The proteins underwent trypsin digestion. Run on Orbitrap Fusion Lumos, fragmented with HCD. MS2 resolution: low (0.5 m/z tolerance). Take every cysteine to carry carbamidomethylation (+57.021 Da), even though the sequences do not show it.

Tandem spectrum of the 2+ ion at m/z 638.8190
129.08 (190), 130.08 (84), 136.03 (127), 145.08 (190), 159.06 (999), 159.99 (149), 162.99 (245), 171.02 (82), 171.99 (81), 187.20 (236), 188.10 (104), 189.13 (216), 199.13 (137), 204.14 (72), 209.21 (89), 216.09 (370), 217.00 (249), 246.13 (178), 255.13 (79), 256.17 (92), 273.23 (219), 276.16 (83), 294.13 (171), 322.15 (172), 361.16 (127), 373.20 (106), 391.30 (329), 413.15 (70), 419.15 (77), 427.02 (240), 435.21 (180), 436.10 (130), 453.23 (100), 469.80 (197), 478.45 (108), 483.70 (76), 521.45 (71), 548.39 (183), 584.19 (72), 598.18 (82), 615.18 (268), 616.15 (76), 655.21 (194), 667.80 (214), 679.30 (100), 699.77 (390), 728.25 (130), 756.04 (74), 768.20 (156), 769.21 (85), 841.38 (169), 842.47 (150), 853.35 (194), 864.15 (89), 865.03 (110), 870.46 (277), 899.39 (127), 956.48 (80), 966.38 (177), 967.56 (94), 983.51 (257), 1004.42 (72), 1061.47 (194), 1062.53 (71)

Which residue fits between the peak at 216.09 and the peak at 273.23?
The residue mass of glycine (G) is 57.02, which matches the gap of 57.14.

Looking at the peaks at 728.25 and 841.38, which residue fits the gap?
A difference of 113.13 is observed; it matches leucine or isoleucine (L/I), residue mass 113.08.

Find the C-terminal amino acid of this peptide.
Serine, written S.

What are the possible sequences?
TNGYLIHALMGS (0.99)

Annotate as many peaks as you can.
  216.09 b2
  391.30 b7-H2O^2
  870.46 b8
  615.18 y6
  983.51 b9
  162.99 y2
  273.23 b3
  1061.47 y10
  853.35 b8-NH3
  145.08 y2-H2O
  294.13 y3
  841.38 y8
  199.13 b2-NH3
  728.25 y7
  136.03 imm. Y
  478.45 y5
  256.17 b3-NH3
  276.16 y3-H2O
  255.13 b3-H2O
  419.15 b4-NH3
  616.15 y6+i
  1004.42 y9
  521.45 a5
  1062.53 y10+i